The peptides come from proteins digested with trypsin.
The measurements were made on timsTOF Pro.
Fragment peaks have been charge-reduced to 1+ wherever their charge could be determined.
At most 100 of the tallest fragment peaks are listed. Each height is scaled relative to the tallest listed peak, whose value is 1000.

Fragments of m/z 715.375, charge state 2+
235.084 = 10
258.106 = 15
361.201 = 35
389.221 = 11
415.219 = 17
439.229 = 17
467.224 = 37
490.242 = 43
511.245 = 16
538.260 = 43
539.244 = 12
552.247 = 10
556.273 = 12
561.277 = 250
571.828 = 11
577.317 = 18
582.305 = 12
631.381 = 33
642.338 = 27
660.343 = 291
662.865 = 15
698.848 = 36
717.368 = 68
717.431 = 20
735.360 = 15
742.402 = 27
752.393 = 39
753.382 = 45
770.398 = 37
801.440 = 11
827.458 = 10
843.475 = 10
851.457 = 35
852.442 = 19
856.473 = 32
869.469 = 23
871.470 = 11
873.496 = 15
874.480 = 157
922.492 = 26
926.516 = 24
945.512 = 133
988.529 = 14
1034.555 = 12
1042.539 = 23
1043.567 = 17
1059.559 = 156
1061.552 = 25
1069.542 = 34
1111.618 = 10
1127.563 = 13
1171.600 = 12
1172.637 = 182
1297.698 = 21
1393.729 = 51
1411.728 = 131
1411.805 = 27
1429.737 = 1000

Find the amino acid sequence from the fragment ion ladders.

For precursor m/z 715.375 and charge 2+: neutral mass 1428.735 Da.

y ladder (C-terminus first), start = water + proton (19.018):
y2 361.201: +342.183 = possibly R + W
y3 490.242: +129.041 = E
y4 561.277: +71.035 = A
y5 660.343: +99.066 = V
y ion 874.480: +214.137 = possibly L/I + T
y ion 945.512: +71.032 = A
y ion 1059.559: +114.047 = N
y ion 1172.637: +113.078 = L/I
From the last y ion to the intact peptide (MH+): 257.11 = possibly A + W, or E + Q

b series, N-terminal end first, starting from the mass of a proton (1.007):
b2 258.106: +257.099 = possibly A + W, or C(+57.02) + P, or E + Q
b ion 556.273: +298.167 = a gap of unknown composition
b ion 770.398: +214.125 = possibly L/I + T
b ion 869.469: +99.071 = V
b ion 1069.542: +200.073 = possibly A + E
Remainder from the last b ion to MH+ minus water: 342.19 = possibly R + W

Result: (257.099 Da)LNA(214.125 Da)VAE(342.183 Da), incomplete where a mass is shown. L is written for L/I.

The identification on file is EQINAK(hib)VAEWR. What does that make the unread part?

EQ weighs 257.101, for the gap of 257.099.
K(hib) weighs 214.132, for the gap of 214.125.
WR weighs 342.180, for the gap of 342.183.
Peptide mass: 1428.736 Da (calculated).

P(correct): 0.90
Peak assignments:
- 1429.74: prec
- 660.34: y5
- 561.28: y4
- 1172.64: y9
- 874.48: y6
- 1059.56: y8
- 945.51: y7
- 753.38: b6-NH3
- 538.26: b5-H2O
- 490.24: y3
- 752.39: b6-H2O
- 467.22: b4-H2O
- 770.40: b6
- 361.20: y2
- 851.46: b7-H2O
- 1069.54: b9
- 856.47: y6-H2O
- 642.34: y5-H2O
- 742.40: a6
- 922.49: b8-H2O
- 1042.54: y8-NH3
- 869.47: b7
- 852.44: b7-NH3
- 258.11: b2
- 556.27: b5
- 539.24: b5-NH3